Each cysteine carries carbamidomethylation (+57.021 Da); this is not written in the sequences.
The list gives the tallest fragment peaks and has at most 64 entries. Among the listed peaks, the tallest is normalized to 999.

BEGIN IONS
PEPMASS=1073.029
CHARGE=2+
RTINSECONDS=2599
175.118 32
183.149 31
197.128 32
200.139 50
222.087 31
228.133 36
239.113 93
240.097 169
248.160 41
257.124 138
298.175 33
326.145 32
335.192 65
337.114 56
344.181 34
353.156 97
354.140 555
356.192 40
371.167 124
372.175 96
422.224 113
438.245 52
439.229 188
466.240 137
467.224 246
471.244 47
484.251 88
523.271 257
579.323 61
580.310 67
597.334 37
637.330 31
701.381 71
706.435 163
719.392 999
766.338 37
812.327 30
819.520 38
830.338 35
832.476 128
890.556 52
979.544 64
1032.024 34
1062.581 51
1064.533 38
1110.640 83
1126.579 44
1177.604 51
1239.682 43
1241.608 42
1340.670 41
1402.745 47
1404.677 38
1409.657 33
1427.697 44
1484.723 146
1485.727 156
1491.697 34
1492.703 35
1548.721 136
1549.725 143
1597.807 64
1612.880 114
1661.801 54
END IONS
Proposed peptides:
* QQNLLGSYDM(ox)FLPVTSSTK - 0.99
Chemical formula: C94H149N23O32S
Monoisotopic mass: 2144.0460 Da
Intensity explained: 78%
Bonds covered: 15 of 18
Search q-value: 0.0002
Measured neutral mass: 2144.043 Da
Order not shown by the fragments: P13-V14, T18-K19
Fragment matches: 197.128 is int. PV | 200.139 is int. NL-CO | 228.133 is int. NL | 239.113 is b2-H2O | 240.097 is b2-NH3 | 248.160 is y2 | 257.124 is b2 | 298.175 is int. PVT | 335.192 is y3 | 353.156 is b3-H2O | 354.140 is b3-NH3 | 356.192 is int. QNL | 371.167 is b3 | 422.224 is y4 | 466.240 is b4-H2O | 467.224 is b4-NH3 | 484.251 is b4 | 523.271 is y5 | 579.323 is b5-H2O | 580.310 is b5-NH3 | 597.334 is b5 | 637.330 is b6-NH3 | 701.381 is y7-H2O | 719.392 is y7 | 832.476 is y8 | 979.544 is y9 | 1062.581 is y10-CH4SO | 1126.579 is y10 | 1177.604 is y11-CH4SO | 1241.608 is y11 | 1340.670 is y12-CH4SO | 1404.677 is y12 | 1427.697 is y13-CH4SO | 1484.723 is y14-CH4SO | 1485.727 is y14-CH4SO+i | 1491.697 is y13 | 1492.703 is y13+i | 1548.721 is y14 | 1549.725 is y14+i | 1597.807 is y15-CH4SO | 1661.801 is y15

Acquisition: Protease used: trypsin. How were the spectra acquired? On Orbitrap Fusion Lumos, using HCD.